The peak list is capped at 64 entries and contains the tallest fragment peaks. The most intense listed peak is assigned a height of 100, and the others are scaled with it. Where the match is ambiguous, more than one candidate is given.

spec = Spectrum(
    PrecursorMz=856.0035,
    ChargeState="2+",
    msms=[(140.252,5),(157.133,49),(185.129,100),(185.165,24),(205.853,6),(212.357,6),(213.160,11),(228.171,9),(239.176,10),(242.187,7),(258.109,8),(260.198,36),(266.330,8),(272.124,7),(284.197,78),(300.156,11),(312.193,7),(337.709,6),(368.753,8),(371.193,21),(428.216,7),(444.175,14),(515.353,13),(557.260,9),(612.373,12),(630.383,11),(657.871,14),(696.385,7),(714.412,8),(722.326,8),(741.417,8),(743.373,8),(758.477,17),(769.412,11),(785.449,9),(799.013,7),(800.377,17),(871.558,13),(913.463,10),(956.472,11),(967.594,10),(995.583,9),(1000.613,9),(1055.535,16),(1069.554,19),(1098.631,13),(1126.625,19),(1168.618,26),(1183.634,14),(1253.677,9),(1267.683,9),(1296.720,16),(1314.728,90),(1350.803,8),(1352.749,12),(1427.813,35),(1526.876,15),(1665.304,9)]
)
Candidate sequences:
- AIVIGEQELKDGVVKL | 99%
Mods: none | Calculated monoisotopic mass: 1709.9927 Da | Precursor error: -0.2 ppm | Bonds covered: 11 of 15 | Species: Caenorhabditis elegans | Neutral mass: 1709.992 Da
Annotated peaks:
* 157.133 = a(2)
* 185.129 = b(2)
* 185.165 = internal IV-CO
* 213.160 = internal IV
* 228.171 = internal VK
* 242.187 = y(2)-H2O
* 258.109 = internal EQ
* 260.198 = y(2)
* 272.124 = internal DGV
* 284.197 = b(3)
* 300.156 = internal IGE
* 371.193 = internal QEL
* 428.216 = internal IGEQ
* 444.175 = internal GEQE
* 515.353 = y(5)
* 612.373 = y(6)-H2O
* 630.383 = y(6)
* 657.871 = y(12)^2
* 714.412 = y(13)^2
* 758.477 = y(7)
* 871.558 = y(8)
* 1000.613 = y(9)
* 1253.677 = b(12)
* 1296.720 = y(12)-H2O
* 1314.728 = y(12)
* 1352.749 = b(13)
* 1427.813 = y(13)
* 1526.876 = y(14)

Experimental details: In terms of species, the sample is from Caenorhabditis elegans. The sample: strain: syp-4::ha(ie29); gfp::cosa-1(meIs8); genotype: HA-tagged SYP-4, GFP-tagged COSA-1; material: meiotic nuclei from germline; time: young adult (48 hours after L1); medium: peptone-enriched nematode growth medium with E. coli OP50; treatment: bait: anti-HA antibody (SYP-4::HA); extract: anti-HA immunoprecipitation, in-gel digestion. The peptides come from proteins digested with chymotrypsin.